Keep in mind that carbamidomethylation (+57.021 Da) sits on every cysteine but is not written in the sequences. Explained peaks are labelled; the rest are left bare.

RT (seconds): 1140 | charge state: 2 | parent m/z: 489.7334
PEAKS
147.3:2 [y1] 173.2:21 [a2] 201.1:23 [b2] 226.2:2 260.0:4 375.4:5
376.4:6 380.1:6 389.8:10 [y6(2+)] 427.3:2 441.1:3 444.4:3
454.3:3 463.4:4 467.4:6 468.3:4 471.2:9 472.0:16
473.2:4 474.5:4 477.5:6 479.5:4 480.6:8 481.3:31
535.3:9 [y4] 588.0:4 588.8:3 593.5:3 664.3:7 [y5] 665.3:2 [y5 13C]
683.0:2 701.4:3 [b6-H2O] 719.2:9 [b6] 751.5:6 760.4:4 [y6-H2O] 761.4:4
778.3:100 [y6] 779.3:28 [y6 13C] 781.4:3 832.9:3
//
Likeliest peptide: SINECDLK, probability 99%
Modifications: only the fixed ones | Chemical formula: C39H67N11O16S | Calculated mass: 977.4488 Da | Explained intensity: 58% | Bond coverage: 5 of 7 | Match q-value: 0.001 | Measured neutral mass: 977.452 Da | Order not fixed by the main ion series: S1-I2, C5-D6

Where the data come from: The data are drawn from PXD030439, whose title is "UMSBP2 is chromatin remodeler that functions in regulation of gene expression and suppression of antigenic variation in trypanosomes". Biological source: Trypanosoma brucei. The sample: material: cell lysate; treatment: affinity pull-down with TbUMSBP2 bait; extract: high-salt eluate, SDS-PAGE gel band, tryptic digest. Digest: trypsin. Acquisition: CID on LTQ Orbitrap. Fragment masses are of low resolution, good to about 0.5 m/z.